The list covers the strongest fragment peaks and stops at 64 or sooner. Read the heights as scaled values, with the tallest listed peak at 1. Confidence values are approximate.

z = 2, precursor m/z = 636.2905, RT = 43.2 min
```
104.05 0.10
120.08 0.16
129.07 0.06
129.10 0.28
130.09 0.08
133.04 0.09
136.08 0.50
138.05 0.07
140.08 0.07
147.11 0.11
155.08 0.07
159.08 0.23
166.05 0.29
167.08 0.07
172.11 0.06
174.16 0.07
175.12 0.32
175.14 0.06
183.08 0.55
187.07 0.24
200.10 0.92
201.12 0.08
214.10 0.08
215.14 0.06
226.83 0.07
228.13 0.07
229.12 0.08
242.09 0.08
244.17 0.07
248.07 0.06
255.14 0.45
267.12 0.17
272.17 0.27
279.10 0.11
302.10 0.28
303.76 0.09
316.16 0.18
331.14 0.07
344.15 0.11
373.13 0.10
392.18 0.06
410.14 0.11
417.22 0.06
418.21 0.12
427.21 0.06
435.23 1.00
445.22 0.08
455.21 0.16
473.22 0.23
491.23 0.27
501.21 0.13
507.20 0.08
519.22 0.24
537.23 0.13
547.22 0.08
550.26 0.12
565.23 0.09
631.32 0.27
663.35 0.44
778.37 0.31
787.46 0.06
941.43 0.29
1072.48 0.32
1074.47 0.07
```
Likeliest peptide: AQMYDLDYPR
Estimated confidence: confident, 99%
PTMs: none; Formula: C56H82N14O18S; Calculated mass: 1270.5652 Da; Backbone bonds with an ion: 8 of 9; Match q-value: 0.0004
Fragment ions:
```
104.05 0.10 imm. M
120.08 0.16 ?
129.07 0.06 ?
129.10 0.28 ?
130.09 0.08 ?
133.04 0.09 ?
136.08 0.50 imm. Y
138.05 0.07 ?
140.08 0.07 ?
147.11 0.11 ?
155.08 0.07 ?
159.08 0.23 ?
166.05 0.29 ?
167.08 0.07 ?
172.11 0.06 a2
174.16 0.07 ?
175.12 0.32 y1
175.14 0.06 ?
183.08 0.55 b2-NH3
187.07 0.24 ?
200.10 0.92 b2
201.12 0.08 int DL-CO
214.10 0.08 ?
215.14 0.06 ?
226.83 0.07 ?
228.13 0.07 ?
229.12 0.08 int DL
242.09 0.08 ?
244.17 0.07 ?
248.07 0.06 ?
255.14 0.45 y2-NH3
267.12 0.17 ?
272.17 0.27 y2
279.10 0.11 int YD
302.10 0.28 ?
303.76 0.09 ?
316.16 0.18 ?
331.14 0.07 b3
344.15 0.11 int DLD
373.13 0.10 ?
392.18 0.06 int YDL
410.14 0.11 int MYD
417.22 0.06 y3-H2O
418.21 0.12 y3-NH3
427.21 0.06 ?
435.23 1.00 y3
445.22 0.08 ?
455.21 0.16 ?
473.22 0.23 ?
491.23 0.27 ?
501.21 0.13 ?
507.20 0.08 ?
519.22 0.24 ?
537.23 0.13 ?
547.22 0.08 ?
550.26 0.12 y4
565.23 0.09 ?
631.32 0.27 ?
663.35 0.44 y5
778.37 0.31 y6
787.46 0.06 ?
941.43 0.29 y7
1072.48 0.32 y8
1074.47 0.07 ?
```

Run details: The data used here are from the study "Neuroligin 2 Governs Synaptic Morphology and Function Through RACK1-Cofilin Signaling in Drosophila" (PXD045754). The sample was taken from Drosophila melanogaster. Pull-down of protein complexes from Drosophila adult head lysates with GFP-Trap agarose or GST antibody plus Protein A/G agarose; trypsin digestion; LC-MS/MS on Q Exactive; searched against UniProt Drosophila proteins. Sample conditions: extract: affinity pull-down. The enzyme used for digestion was trypsin. The peptide ions were fragmented by HCD; the mass spectrometer was Q Exactive.